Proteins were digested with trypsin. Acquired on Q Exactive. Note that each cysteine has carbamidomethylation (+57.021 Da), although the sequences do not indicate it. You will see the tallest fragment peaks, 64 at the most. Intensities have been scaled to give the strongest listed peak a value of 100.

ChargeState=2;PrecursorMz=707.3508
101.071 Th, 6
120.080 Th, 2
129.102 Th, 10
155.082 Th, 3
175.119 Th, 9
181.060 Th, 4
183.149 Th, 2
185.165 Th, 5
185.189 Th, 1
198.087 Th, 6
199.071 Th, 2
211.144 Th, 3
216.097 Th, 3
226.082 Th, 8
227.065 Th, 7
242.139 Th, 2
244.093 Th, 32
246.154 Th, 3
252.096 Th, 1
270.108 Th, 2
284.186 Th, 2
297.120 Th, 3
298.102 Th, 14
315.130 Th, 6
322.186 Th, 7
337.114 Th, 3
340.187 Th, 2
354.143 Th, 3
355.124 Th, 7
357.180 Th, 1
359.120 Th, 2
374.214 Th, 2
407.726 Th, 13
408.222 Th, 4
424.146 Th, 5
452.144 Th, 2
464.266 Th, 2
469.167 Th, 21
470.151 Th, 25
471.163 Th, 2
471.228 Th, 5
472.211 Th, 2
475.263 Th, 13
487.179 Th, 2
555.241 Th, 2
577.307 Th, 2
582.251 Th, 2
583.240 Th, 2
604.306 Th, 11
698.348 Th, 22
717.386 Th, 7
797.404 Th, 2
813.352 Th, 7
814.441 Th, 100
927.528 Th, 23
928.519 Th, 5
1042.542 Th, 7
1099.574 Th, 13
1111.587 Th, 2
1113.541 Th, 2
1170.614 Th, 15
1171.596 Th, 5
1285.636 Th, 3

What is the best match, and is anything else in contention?
QDAGDLPLETQAR (0.99)

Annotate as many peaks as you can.
101.071  a1
175.119  y1
183.149  internal-LP-CO
211.144  internal-LP
216.097  a2
226.082  b2-H2O
227.065  b2-NH3
244.093  b2
246.154  y2
297.120  b3-H2O
298.102  b3-NH3
315.130  b3
340.187  internal-PLE
354.143  b4-H2O
355.124  b4-NH3
359.120  internal-DAGD
374.214  y3
407.726  y7++
464.266  y8++
469.167  b5-H2O
470.151  b5-NH3
475.263  y4
487.179  b5
582.251  b6-H2O
583.240  b6-NH3
604.306  y5
698.348  p-H2O++
717.386  y6
814.441  y7
927.528  y8
1042.542  y9
1099.574  y10
1170.614  y11
1285.636  y12

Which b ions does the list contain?
b2, b3 and b5.

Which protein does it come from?
TonB-dependent receptor (MXAN_0518, Q1DEY6), residues 665 to 677.